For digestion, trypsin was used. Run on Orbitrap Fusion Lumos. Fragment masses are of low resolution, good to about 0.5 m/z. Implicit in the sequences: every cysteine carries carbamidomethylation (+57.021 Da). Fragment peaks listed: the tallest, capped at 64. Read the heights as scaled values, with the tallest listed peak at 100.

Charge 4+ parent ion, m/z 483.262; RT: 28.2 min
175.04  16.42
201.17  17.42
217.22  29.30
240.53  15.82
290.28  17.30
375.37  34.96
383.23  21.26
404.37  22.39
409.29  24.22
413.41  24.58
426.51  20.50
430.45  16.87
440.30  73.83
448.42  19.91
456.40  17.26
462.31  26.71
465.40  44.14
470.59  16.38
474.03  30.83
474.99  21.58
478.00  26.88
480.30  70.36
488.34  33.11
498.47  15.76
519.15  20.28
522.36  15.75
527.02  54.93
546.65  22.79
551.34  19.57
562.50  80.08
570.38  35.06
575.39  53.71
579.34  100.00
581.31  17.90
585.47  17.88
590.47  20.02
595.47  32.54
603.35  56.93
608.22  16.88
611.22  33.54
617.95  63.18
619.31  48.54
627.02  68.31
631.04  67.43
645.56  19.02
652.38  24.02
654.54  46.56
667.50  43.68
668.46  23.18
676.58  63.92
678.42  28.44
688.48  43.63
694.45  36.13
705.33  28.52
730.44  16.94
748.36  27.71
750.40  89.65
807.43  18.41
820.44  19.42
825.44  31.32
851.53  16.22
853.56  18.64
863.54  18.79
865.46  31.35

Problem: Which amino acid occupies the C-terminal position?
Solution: Arginine (R).

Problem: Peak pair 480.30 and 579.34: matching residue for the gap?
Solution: The two peaks differ by 99.04; this matches valine (V), residue mass 99.07.

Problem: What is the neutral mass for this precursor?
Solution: Taking the proton mass 1.00728 off the m/z and then multiplying by 4 gives 1929.019 Da.

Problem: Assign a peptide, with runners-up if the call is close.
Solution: RHDAVVEAGGLHIIGTER
Conf.: confident

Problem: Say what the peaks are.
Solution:
175.04 y1
290.28 b5^2
375.37 y11^3
404.37 b7^2
409.29 b3
413.41 y7^2
462.31 y4
480.30 b4
498.47 y9^2
527.02 y10^2
551.34 a5
562.50 y11^2
575.39 y5
579.34 b5
627.02 y12^2
676.58 y13^2
678.42 b6 or b13^2
688.48 y6
807.43 b7
825.44 y7

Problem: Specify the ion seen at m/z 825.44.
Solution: What appears at m/z 825.44 is y7, namely the last 7 residues (HIIGTER), charge 1+.

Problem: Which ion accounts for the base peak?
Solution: The annotation at m/z 579.34 is b5, which stands for the first 5 residues (RHDAV), charge 1+.